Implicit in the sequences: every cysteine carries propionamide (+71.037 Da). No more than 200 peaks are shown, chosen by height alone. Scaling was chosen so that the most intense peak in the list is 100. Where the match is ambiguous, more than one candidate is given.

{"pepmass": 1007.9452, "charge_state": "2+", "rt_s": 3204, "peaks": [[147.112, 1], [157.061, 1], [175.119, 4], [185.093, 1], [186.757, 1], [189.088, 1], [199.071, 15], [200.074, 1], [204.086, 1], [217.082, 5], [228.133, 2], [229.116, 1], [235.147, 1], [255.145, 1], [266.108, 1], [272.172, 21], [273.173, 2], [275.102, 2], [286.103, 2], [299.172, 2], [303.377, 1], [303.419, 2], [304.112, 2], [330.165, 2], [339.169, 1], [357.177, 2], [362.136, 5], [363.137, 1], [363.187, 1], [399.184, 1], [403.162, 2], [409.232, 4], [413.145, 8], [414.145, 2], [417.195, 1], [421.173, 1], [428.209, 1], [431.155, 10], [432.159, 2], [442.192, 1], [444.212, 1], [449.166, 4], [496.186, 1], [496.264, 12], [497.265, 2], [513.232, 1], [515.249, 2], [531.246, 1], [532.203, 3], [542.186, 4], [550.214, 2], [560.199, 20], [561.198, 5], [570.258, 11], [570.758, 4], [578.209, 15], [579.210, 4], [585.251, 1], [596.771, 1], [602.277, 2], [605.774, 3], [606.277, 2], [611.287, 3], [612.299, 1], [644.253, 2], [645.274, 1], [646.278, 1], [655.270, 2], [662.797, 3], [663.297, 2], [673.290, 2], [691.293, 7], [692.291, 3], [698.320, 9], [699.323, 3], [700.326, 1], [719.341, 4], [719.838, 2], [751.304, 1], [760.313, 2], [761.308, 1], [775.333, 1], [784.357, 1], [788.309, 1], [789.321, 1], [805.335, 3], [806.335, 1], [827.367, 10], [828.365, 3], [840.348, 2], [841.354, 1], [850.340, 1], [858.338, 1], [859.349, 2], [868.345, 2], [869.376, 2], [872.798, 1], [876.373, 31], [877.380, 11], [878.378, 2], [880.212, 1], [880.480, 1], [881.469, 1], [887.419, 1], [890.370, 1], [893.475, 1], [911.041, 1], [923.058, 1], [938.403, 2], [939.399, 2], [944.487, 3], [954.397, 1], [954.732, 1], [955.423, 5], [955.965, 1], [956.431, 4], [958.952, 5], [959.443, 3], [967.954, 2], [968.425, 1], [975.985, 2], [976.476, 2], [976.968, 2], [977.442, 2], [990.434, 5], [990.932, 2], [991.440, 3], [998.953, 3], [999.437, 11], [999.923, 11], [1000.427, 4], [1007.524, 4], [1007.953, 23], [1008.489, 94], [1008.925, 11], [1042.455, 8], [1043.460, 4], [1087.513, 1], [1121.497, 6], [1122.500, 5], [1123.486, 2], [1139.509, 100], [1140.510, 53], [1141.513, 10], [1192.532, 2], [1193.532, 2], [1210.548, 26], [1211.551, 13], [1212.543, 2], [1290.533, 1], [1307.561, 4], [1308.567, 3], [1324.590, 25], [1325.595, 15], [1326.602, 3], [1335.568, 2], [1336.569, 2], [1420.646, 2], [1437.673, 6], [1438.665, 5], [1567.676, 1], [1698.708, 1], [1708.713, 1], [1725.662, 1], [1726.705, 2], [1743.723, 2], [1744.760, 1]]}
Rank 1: [-18.0106]-EYSSELNAPSQESDSHPR [leaning, 70%]
Peaks accounted for:
| m/z | ion |
|---|---|
| 175.119 | y1 |
| 185.093 | internal PS |
| 189.088 | internal SE-CO |
| 199.071 | internal SE-H2O |
| 200.074 | internal SE-H2O isotope |
| 217.082 | internal SE |
| 228.133 | internal LN |
| 255.145 | y2-NH3 |
| 272.172 | y2 |
| 273.173 | y2 isotope |
| 275.102 | b2 |
| 286.103 | internal SSE-H2O |
| 299.172 | internal LNA |
| 304.112 | internal SSE |
| 330.165 | internal SEL |
| 339.169 | internal ELN-H2O |
| 357.177 | internal ELN |
| 362.136 | b3 |
| 363.137 | b3 isotope |
| 409.232 | y3 |
| 417.195 | internal SSEL |
| 421.173 | a4 |
| 431.155 | b4-H2O |
| 432.159 | b4-H2O isotope |
| 442.192 | internal PSQE |
| 444.212 | internal SELN |
| 449.166 | b4 |
| 496.264 | y4 |
| 497.265 | y4 isotope |
| 550.214 | a5 |
| 560.199 | b5-H2O |
| 561.198 | b5-H2O isotope |
| 570.258 | y10++ |
| 570.758 | y10++ isotope |
| 578.209 | b5 |
| 579.210 | b5 isotope |
| 596.771 | y11-H2O++ |
| 605.774 | y11++ |
| 606.277 | y11++ isotope |
| 611.287 | y5 |
| 644.253 | internal PSQESD |
| 662.797 | y12++ |
| 663.297 | a6 |
| 673.290 | b6-H2O |
| 691.293 | b6 |
| 692.291 | b6 isotope |
| 698.320 | y6 |
| 699.323 | y6 isotope |
| 700.326 | y6 2nd isotope |
| 719.341 | y13++ |
| 719.838 | y13++ isotope |
| 788.309 | b7-NH3 |
| 805.335 | b7 |
| 806.335 | b7 isotope |
| 827.367 | y7 |
| 828.365 | y7 isotope |
| 859.349 | b8-NH3 |
| 876.373 | b8 |
| 877.380 | b8 isotope |
| 878.378 | b8 2nd isotope |
| 938.403 | y8-NH3 |
| 939.399 | y8-NH3 isotope |
| 955.423 | y8 |
| 956.431 | y8 isotope |
| 999.437 | parent-NH3++ |
| 1042.455 | y9 |
| 1043.460 | y9 isotope |
| 1121.497 | y10-H2O |
| 1122.500 | y10-H2O isotope |
| 1139.509 | y10 |
| 1140.510 | y10 isotope |
| 1141.513 | y10 2nd isotope |
| 1192.532 | y11-H2O |
| 1193.532 | y11-NH3 |
| 1210.548 | y11 |
| 1211.551 | y11 isotope |
| 1307.561 | y12-NH3 |
| 1308.567 | y12-NH3 isotope |
| 1324.590 | y12 |
| 1325.595 | y12 isotope |
| 1326.602 | y12 2nd isotope |
| 1420.646 | y13-NH3 |
| 1437.673 | y13 |
| 1438.665 | y13 isotope |
| 1743.723 | b16 |

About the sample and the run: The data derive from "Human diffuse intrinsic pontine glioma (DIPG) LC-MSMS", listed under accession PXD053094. Source organism: Homo sapiens. Sample details: material: anti-Flag immunoprecipitate from whole-cell lysate; extract: Flag affinity pull-down, SDS-PAGE gel bands. Digest: trypsin. Instrument = Q Exactive HF; fragmentation = HCD.